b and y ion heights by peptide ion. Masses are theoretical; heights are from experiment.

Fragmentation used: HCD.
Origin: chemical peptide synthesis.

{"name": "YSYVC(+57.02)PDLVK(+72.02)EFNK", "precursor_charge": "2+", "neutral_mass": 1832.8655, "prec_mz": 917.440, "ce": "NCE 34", "ions": {"147.113": [16, "y1"], "251.103": [100, "b2"], "261.156": [35, "y2"], "408.224": [43, "y3"], "414.166": [58, "b3"], "513.234": [15, "b4"], "537.267": [36, "y4"], "737.383": [75, "y5"], "836.451": [22, "y6"], "949.535": [18, "y7"], "1064.562": [8, "y8"], "1161.615": [80, "y9"], "1297.613": [22, "b10"]}}

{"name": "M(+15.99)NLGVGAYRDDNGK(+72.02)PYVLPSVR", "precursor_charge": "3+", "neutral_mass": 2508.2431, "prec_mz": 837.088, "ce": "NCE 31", "ions": {"175.119": [100, "y1"], "262.086": [46, "b2"], "274.187": [4, "y2"], "286.182": [7, "y5 2+"], "361.219": [2, "y3"], "375.170": [44, "b3"], "432.191": [8, "b4"], "458.272": [33, "y4"], "465.774": [9, "y8 2+"], "531.260": [6, "b5"], "547.258": [8, "b10 2+"], "571.356": [16, "y5"], "588.281": [11, "b6"], "670.425": [15, "y6"], "690.304": [2, "b13 2+"], "766.391": [5, "y13 2+"], "790.362": [5, "b14 2+"], "833.488": [2, "y7"], "930.541": [84, "y8"], "990.003": [33, "y17 2+"], "1026.496": [2, "b18 2+"], "1039.537": [10, "y18 2+"], "1068.048": [26, "y19 2+"], "1093.510": [1, "b10"], "1118.539": [13, "b20 2+"], "1124.590": [9, "y20 2+"], "1130.657": [3, "y9"], "1181.611": [1, "y21 2+"], "1187.678": [3, "y10"], "1301.721": [5, "y11"], "1379.601": [6, "b13"], "1579.717": [1, "b14"]}}

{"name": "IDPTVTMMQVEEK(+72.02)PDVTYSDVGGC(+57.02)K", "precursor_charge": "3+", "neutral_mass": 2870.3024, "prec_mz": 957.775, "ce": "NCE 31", "ions": {"147.113": [45, "y1"], "229.118": [96, "b2"], "307.143": [3, "y2"], "326.171": [10, "b3"], "364.165": [43, "y3"], "421.186": [67, "y4"], "427.219": [64, "b4"], "526.287": [76, "b5"], "627.335": [44, "b6"], "722.314": [8, "y7"], "758.375": [100, "b7"], "889.416": [83, "b8"], "893.916": [4, "b15 2+"], "943.450": [3, "b16 2+"], "986.425": [7, "y9"], "991.954": [6, "y17 2+"], "1017.474": [71, "b9"], "1075.505": [5, "b18 2+"], "1116.543": [47, "b10"], "1119.021": [3, "b19 2+"], "1122.995": [2, "y19 2+"], "1245.585": [30, "b11"], "1374.628": [17, "b12"], "1574.744": [11, "b13"]}}

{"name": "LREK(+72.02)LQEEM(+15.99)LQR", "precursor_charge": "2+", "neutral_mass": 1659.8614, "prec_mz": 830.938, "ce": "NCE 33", "ions": {"175.119": [100, "y1"], "270.192": [16, "b2"], "399.235": [14, "b3"], "416.262": [12, "y3"], "563.297": [16, "y4"], "821.382": [15, "y6"], "840.494": [21, "b6"], "969.536": [29, "b7"], "1062.525": [14, "y8"], "1098.579": [48, "b8"]}}